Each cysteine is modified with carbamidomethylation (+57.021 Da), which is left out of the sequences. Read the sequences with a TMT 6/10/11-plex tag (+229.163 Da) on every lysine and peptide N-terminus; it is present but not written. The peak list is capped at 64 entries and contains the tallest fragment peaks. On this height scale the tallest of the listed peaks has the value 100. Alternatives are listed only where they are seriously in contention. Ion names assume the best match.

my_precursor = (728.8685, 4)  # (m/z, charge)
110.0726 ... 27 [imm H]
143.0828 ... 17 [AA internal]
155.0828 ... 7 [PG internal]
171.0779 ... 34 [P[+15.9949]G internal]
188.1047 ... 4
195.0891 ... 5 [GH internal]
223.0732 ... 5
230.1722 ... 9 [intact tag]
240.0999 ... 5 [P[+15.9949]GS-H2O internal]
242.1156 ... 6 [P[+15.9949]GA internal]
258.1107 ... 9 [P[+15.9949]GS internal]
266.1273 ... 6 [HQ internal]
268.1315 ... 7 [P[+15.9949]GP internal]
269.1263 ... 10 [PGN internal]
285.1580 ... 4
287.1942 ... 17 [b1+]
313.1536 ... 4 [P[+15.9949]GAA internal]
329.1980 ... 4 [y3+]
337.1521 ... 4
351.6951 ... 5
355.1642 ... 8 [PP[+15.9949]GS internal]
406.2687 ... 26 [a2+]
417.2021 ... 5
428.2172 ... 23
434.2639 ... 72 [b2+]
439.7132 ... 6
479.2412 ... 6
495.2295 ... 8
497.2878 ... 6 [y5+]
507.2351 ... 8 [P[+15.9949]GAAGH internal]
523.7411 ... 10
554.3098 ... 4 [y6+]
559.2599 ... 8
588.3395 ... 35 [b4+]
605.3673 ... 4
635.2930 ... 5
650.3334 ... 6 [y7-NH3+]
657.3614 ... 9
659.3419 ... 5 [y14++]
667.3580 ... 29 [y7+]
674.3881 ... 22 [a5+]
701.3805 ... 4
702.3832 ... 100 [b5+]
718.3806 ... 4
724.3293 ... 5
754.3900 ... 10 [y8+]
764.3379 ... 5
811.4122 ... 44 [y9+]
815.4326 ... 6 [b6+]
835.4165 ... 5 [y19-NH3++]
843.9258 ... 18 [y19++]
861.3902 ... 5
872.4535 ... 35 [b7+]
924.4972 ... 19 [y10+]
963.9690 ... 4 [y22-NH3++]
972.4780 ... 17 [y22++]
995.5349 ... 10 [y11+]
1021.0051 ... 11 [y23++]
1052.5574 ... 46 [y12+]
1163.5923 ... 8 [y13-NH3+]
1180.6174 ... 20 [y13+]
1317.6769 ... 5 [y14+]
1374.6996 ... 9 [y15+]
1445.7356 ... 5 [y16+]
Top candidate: GFPGNP[+15.9949]GPP[+15.9949]GSP[+15.9949]GAAGHQGAIGSP[+15.9949]GPAGPR
Confidence: 75%

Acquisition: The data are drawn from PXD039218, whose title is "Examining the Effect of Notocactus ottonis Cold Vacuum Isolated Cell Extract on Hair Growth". Conditions of this sample: organism: Mus musculus; material: skin; treatment: vehicle (propylene glycol, ethanol, water); time: 1 week; fraction: 4. Proteins were proteolysed with trypsin. Instrument = Q Exactive; fragmentation = HCD.